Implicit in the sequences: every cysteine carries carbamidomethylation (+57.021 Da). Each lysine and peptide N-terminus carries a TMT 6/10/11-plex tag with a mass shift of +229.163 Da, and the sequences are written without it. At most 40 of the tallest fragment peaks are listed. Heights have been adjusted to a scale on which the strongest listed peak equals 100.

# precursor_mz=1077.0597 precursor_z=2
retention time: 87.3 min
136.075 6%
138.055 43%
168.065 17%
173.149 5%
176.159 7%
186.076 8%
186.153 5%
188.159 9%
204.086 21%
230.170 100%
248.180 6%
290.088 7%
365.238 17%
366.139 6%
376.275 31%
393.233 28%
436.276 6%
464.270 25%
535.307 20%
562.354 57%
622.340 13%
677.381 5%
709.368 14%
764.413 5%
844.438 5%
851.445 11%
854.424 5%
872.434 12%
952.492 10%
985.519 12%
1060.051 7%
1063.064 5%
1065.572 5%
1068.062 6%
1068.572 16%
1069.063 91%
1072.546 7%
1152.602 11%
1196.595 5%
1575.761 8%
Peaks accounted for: nothing assigned
ID: none found
Precursor neutral mass: 2152.105 Da

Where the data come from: The sample was prepared from Bos taurus. Digestion of the proteins employed trypsin. Tandem mass spectra were obtained on Q Exactive Plus.